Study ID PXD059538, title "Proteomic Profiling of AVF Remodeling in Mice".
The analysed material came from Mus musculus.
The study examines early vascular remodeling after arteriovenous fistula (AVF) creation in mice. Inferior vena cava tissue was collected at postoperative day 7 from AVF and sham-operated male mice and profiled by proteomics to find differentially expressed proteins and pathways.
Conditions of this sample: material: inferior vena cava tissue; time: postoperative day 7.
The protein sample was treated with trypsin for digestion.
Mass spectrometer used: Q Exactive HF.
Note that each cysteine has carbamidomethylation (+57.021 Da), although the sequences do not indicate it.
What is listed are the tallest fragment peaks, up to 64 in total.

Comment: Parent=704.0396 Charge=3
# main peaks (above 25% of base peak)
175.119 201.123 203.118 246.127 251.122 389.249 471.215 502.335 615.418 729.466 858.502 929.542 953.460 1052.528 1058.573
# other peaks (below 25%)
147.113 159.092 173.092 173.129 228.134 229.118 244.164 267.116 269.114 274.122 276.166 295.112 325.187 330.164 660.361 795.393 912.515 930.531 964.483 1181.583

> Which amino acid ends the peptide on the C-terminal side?
Arginine, i.e. R.

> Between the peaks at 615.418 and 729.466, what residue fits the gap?
The observed gap, 114.048, agrees with the residue mass of asparagine (N), 114.043.

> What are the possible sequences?
WFHPNITGVEAENLLLTR
Reliability: confident

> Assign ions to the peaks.
159.092: imm. W
175.119: y1
201.123: int VE-28
228.134: int NI
229.118: int VE
276.166: y2
325.187: int PNI
389.249: y3
471.215: b3
502.335: y4
615.418: y5
729.466: y6
795.393: b6
858.502: y7
912.515: y8-17
929.542: y8
953.460: b8
1052.528: b9
1058.573: y9
1181.583: b10